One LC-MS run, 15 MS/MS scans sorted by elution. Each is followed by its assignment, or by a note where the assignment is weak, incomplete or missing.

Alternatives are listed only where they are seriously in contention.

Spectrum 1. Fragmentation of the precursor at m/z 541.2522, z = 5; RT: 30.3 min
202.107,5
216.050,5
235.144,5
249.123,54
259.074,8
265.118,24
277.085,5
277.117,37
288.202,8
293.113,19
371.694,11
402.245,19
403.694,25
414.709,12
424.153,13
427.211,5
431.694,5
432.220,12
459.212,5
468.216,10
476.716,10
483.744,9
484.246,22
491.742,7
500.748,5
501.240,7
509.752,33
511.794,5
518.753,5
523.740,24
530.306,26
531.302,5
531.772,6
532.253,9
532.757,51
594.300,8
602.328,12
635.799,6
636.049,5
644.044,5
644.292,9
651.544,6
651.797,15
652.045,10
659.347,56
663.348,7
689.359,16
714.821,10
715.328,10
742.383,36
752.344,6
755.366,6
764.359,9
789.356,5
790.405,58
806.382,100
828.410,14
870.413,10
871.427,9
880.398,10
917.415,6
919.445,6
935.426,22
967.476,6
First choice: unidentified

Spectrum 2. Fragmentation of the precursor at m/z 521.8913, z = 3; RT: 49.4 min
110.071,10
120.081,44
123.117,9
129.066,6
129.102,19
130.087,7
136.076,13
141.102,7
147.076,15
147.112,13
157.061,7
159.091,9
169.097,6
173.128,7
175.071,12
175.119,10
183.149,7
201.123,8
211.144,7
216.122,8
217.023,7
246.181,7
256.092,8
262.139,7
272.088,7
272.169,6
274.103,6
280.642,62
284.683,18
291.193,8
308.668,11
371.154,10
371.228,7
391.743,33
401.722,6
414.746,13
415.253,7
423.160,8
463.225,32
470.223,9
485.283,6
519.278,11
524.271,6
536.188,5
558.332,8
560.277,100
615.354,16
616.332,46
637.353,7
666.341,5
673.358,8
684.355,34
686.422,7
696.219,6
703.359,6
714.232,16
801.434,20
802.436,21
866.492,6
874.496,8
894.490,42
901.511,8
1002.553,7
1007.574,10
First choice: (+42.01)-ENHMC(+57.02)FSPGSEVK
Est. probability: 85%
Assignments:
147.112 y1
246.181 y2
519.278 y5
616.332 y6
308.668 y6(2+)
703.359 y7
423.160 b3
714.232 b5
129.102 y1-H2O
130.087 y1-NH3
536.188 b4-H2O
696.219 b5-H2O
256.092 int GSE-H2O
274.103 int GSE
371.154 int PGSE
470.223 int PGSEV
110.071 imm(H)
120.081 imm(F)

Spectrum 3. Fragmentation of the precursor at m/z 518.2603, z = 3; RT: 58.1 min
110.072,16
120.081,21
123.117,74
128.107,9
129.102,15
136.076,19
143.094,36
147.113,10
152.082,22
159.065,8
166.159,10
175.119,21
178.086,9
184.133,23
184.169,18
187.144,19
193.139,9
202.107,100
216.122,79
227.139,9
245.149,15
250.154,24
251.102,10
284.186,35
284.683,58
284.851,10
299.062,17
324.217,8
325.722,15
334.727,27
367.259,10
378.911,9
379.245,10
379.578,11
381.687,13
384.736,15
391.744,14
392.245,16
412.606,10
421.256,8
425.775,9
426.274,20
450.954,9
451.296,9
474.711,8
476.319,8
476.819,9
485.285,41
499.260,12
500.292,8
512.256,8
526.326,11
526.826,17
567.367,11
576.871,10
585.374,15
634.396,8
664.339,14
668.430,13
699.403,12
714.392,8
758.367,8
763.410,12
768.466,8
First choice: unknown

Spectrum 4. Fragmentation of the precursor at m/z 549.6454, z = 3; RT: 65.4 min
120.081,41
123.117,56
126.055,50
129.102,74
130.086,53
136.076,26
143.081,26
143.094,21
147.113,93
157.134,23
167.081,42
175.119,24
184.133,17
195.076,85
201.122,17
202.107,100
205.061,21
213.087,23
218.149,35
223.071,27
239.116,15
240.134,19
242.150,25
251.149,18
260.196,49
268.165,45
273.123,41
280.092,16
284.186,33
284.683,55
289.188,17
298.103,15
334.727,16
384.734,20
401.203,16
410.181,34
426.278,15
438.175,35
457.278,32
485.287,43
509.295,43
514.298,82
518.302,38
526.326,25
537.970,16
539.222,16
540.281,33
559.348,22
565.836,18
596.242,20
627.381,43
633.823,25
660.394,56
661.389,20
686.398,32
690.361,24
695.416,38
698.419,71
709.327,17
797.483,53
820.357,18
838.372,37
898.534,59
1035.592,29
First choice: (+42.01)-QSGAIIHTVALGPAAAK
Est. probability: 80%
Assignments:
147.113 y1
218.149 y2
289.188 y3
457.278 y5
514.298 y6
627.381 y7
698.419 y8
797.483 y9
898.534 y10
1035.592 y11
518.302 y11(2+)
695.416 y15(2+)
129.102 y1-H2O
130.086 y1-NH3
201.122 y2-NH3
509.295 y11-H2O(2+)
565.836 y12-H2O(2+)
298.103 b3-NH3
143.081 a1
240.134 int PAA
242.150 int GAI
268.165 int LGP

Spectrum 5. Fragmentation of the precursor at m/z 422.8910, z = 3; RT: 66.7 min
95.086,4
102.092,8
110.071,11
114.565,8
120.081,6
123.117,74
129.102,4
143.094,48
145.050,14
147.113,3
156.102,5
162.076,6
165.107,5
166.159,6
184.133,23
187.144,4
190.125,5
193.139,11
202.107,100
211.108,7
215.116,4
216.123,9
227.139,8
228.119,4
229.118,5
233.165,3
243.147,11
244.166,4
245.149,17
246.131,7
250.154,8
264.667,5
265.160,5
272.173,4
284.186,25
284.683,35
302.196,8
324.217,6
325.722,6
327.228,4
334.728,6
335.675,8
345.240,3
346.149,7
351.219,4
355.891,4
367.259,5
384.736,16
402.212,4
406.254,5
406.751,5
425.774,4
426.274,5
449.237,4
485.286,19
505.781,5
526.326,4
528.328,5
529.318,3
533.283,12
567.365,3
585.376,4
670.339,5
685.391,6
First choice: (+26.02)-ETLNLHFNPR
Est. probability: 30%
Assignments:
272.173 y2
533.283 y4
670.339 y5
335.675 y5(2+)
449.237 y7(2+)
505.781 y8(2+)
229.118 a2
110.071 imm(H)
120.081 imm(F)

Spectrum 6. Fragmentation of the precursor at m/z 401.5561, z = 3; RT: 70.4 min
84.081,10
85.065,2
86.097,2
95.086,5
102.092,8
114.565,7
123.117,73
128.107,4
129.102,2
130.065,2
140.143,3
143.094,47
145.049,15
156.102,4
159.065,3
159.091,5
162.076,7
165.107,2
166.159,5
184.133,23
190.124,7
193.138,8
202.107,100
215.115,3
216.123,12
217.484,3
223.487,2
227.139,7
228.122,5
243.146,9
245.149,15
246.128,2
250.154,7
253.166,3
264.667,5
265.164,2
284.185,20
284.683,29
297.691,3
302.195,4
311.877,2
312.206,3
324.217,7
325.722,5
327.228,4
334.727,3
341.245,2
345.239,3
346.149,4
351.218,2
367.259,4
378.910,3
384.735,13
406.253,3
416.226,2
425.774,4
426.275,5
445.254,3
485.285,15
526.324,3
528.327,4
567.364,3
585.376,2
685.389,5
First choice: none found

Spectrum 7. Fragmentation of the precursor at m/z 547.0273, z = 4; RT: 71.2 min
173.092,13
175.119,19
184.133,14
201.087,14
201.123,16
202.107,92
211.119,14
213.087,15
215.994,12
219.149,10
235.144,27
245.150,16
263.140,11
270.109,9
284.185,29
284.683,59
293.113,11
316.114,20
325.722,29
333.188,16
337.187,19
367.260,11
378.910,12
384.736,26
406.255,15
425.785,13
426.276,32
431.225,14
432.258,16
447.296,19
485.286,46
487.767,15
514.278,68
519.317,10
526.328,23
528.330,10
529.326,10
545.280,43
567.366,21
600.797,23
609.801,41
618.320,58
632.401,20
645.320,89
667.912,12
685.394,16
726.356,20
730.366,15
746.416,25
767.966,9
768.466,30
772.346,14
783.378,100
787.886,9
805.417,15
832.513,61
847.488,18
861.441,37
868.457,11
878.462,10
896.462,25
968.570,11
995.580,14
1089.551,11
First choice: (+42.01)-ARPFPDGLAEDIDKGEVSAR
Est. probability: 45%
Assignments:
175.119 y1
333.188 y3
432.258 y4
618.320 y6
746.416 y7
861.441 y8
431.225 y8(2+)
487.767 y9(2+)
1089.551 y10
545.280 y10(2+)
609.801 y11(2+)
645.320 y12(2+)
730.366 y14(2+)
787.886 y15(2+)
514.278 b4
726.356 b6
783.378 b7
896.462 b8
600.797 y11-H2O(2+)
173.092 int AE-CO
201.087 int AE
213.087 int PD
270.109 int PDG
316.114 int AED

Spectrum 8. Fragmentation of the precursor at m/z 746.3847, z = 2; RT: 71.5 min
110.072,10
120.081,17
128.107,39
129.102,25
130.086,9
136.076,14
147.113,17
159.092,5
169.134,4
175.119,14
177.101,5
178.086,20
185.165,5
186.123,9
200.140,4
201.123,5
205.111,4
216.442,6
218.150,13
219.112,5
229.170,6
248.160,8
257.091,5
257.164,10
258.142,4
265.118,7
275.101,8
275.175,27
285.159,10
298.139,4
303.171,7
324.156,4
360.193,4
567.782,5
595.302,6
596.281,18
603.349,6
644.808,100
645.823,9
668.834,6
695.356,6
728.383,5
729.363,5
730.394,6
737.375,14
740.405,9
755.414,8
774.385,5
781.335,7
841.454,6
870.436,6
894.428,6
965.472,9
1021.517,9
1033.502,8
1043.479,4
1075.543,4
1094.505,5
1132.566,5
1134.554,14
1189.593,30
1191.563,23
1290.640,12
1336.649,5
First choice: (+42.01)-LFGGSFTHQASVAK
Est. probability: 85%
Assignments:
147.113 y1
218.150 y2
603.349 y6
740.405 y7
841.454 y8
1075.543 y10
1132.566 y11
1189.593 y12
595.302 y12(2+)
1336.649 y13
668.834 y13(2+)
303.171 b2
360.193 b3
129.102 y1-H2O
130.086 y1-NH3
200.140 y2-H2O
201.123 y2-NH3
285.159 b2-H2O
128.107 a1
275.175 a2
737.375 p-H2O(2+)
258.142 int ASV
110.072 imm(H)
120.081 imm(F)

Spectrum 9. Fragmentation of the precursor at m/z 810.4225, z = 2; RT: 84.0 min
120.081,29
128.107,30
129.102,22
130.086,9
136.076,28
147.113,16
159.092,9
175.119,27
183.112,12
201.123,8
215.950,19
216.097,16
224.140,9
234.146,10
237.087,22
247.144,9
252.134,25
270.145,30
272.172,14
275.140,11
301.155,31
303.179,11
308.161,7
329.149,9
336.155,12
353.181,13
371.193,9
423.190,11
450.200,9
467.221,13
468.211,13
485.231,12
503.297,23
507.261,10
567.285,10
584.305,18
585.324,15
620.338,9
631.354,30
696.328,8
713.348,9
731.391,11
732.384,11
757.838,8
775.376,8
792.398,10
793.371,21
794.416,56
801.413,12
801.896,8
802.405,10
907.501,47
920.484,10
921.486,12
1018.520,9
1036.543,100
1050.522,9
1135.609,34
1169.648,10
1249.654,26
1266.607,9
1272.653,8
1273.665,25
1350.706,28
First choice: (+42.01)-LNTNVELYQSLQR
Est. probability: 85%
Assignments:
175.119 y1
303.179 y2
503.297 y4
631.354 y5
794.416 y6
907.501 y7
1036.543 y8
1135.609 y9
1249.654 y10
1350.706 y11
270.145 b2
371.193 b3
485.231 b4
584.305 b5
713.348 b6
252.134 b2-H2O
353.181 b3-H2O
467.221 b4-H2O
468.211 b4-NH3
696.328 b6-NH3
128.107 a1
801.413 p-H2O(2+)
183.112 int SL-H2O
201.123 int SL
216.097 int NT
136.076 imm(Y)

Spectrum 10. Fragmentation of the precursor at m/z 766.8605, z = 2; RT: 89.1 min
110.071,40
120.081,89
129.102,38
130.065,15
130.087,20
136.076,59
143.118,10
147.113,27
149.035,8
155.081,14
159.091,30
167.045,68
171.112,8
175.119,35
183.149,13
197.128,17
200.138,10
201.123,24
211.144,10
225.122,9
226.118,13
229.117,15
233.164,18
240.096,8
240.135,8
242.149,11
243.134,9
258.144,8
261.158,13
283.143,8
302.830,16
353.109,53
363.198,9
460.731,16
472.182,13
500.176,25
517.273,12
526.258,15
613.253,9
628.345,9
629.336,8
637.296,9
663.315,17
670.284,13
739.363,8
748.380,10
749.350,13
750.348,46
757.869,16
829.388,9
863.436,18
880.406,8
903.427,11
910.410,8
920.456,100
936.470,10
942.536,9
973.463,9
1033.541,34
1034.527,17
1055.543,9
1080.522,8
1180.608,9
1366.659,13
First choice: unassigned

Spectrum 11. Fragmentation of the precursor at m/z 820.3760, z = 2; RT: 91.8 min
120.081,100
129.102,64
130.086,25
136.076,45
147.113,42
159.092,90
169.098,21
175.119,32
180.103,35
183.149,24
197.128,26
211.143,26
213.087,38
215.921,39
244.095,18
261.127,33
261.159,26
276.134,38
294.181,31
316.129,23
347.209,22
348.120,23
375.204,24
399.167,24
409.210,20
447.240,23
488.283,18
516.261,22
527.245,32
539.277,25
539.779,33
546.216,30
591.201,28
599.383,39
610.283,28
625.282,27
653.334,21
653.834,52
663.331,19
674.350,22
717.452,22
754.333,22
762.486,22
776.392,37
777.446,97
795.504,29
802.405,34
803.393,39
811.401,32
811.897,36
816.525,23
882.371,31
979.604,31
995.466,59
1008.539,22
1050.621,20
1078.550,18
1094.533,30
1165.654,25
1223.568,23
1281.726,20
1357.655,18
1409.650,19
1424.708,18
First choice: (+42.01)-STWEVIQESEDFK
Est. probability: 80%
Assignments:
147.113 y1
294.181 y2
409.210 y3
625.282 y5
754.333 y6
882.371 y7
995.466 y8
1094.533 y9
1223.568 y10
1409.650 y11
546.216 b4
129.102 y1-H2O
130.086 y1-NH3
213.087 b2-H2O
399.167 b3-H2O
120.081 imm(F)
159.092 imm(W)

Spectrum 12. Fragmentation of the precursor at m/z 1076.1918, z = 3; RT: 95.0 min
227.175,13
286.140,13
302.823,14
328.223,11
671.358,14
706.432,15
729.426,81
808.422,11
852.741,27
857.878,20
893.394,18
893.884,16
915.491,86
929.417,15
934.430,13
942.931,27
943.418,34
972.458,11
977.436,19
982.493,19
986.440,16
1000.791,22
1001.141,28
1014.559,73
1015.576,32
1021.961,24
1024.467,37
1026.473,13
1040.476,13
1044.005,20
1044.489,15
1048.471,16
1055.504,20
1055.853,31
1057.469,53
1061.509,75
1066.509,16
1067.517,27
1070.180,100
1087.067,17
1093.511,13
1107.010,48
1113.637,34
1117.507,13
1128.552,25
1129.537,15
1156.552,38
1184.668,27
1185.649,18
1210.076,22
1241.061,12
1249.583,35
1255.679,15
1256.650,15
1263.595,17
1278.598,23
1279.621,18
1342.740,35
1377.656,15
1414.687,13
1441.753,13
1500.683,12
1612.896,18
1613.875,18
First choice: ILTVEDHYYEGGIGEAVSAAVVGEPGVTVTR + a calcium ion in place of two protons (+37.947 Da) (site open)
Est. probability: 90%
Assignments:
729.426 y7
915.491 y9
1014.559 y10
1113.637 y11
1184.668 y12
1255.679 y13
1342.740 y14
982.493 y21(2+)
1128.552 y23(2+)
1210.076 y24(2+)
1278.598 y25(2+)
1500.683 y29(2+)
227.175 b2
328.223 b3
671.358 b6
808.422 b7
1263.595 b10
1377.656 b12
857.878 b15(2+)
893.394 b16(2+)
942.931 b17(2+)
986.440 b18(2+)
1021.961 b19(2+)
1057.469 b20(2+)
1107.010 b21(2+)
1156.552 b22(2+)
1249.583 b24(2+)
977.436 b18-H2O(2+)
1048.471 b20-H2O(2+)
1070.180 p-H2O(3+)
286.140 int VGE

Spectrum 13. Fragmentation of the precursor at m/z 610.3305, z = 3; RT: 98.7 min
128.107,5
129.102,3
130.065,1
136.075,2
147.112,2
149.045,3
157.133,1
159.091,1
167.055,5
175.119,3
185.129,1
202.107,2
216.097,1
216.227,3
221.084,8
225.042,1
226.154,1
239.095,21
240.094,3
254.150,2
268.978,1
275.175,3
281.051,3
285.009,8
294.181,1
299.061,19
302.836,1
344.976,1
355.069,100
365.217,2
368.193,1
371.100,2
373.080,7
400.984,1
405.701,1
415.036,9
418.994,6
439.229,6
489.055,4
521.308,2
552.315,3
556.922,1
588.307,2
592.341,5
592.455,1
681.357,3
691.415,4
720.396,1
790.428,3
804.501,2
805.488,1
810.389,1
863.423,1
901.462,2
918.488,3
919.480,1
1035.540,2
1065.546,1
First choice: (+26.02)-VQGGALEESQLVAGVAFK
Est. probability: 40%
Assignments:
147.112 y1
294.181 y2
365.217 y3
521.308 y5
592.341 y6
691.415 y7
804.501 y8
254.150 b2
368.193 b4
439.229 b5
552.315 b6
681.357 b7
129.102 y1-H2O
226.154 a2

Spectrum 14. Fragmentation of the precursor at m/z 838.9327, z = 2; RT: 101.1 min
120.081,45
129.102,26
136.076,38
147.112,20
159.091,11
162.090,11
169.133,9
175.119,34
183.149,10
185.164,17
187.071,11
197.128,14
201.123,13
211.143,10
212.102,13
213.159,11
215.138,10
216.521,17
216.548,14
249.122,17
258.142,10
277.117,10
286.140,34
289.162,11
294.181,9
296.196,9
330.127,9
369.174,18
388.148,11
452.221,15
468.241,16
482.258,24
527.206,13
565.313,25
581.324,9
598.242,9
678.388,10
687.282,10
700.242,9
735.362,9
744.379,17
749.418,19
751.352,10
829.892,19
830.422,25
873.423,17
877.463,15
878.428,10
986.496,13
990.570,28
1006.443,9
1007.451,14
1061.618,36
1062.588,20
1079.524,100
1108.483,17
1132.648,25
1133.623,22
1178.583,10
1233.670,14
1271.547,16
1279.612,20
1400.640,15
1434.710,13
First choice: (+42.01)-TDANTAALQAILYNR
Est. probability: 80%
Assignments:
175.119 y1
289.162 y2
452.221 y3
565.313 y4
678.388 y5
749.418 y6
990.570 y8
1061.618 y9
1132.648 y10
330.127 b3
687.282 b7
527.206 b5-H2O
598.242 b6-H2O
830.422 p-NH3(2+)
136.076 imm(Y)

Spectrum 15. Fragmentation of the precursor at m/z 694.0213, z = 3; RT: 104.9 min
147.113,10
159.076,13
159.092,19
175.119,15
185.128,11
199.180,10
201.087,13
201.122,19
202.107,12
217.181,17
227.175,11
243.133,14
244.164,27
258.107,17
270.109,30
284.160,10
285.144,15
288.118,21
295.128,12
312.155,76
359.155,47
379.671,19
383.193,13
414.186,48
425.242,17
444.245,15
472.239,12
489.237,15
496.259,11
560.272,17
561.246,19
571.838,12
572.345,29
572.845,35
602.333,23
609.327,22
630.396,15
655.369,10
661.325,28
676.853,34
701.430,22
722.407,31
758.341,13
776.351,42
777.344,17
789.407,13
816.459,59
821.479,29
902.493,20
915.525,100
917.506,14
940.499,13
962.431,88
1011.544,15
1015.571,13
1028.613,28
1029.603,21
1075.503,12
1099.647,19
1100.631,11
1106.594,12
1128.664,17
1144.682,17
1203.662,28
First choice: (+42.01)-IEEFQSTPGDIVITTYPK
Est. probability: 90%
Assignments:
147.113 y1
244.164 y2
609.327 y5
722.407 y6
821.479 y7
1106.594 y10
1203.662 y11
602.333 y11(2+)
285.144 b2
414.186 b3
561.246 b4
776.351 b6
758.341 b6-H2O
270.109 int PGD
383.193 int PGDI

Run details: The sample was taken from Mus musculus. Recorded for this sample: strain: C57BL/6; material: jejunum enterocytes. Peptides were generated by digestion with trypsin. Fragmentation: HCD.